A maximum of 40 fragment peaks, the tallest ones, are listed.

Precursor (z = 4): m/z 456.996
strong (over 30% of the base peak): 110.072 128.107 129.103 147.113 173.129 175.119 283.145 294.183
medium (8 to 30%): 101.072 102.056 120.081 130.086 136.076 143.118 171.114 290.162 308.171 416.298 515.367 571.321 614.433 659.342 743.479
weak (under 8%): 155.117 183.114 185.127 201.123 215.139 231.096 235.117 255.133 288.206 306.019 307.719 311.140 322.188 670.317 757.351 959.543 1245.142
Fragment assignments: 175.12: y1 +R, 288.21: y2 +L, 416.30: y3 +K, 515.37: y4 +V, 614.43: y5 +V, 307.72: y5^2+, 743.48: y6 +E, 959.54: y8 +SE, 659.34: y11^2+ +PTC(cam), 201.12: b2 +TV, 183.11: b2-H2O, 173.13: a2, 143.12: internal-GI-CO, 171.11: internal-GI, 235.12: internal-HP, 308.17: internal-GIH, 102.06: imm. E, 110.07: imm. H
Best match: TVGIHPTC(cam)SEEVVKLR 99%
Monoisotopic mass: 1823.9564 Da
Matched intensity: 50%
From protein: Thioredoxin reductase 2, mitochondrial (TXNRD2, Q9NNW7)
Protein's organism: Homo sapiens
Neutral mass: 1823.955 Da
Order taken from the database: T1-V2, G3-H5, P6-C8, S9-E10

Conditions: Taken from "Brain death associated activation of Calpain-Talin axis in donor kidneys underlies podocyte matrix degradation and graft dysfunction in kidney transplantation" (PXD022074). Sample from Homo sapiens. Experimental condition: run type: fraction series; material: kidney cortex biopsy, pooled; fraction: gel slice 13. The proteins were cleaved with trypsin. What were the spectra measured on? Q Exactive HF.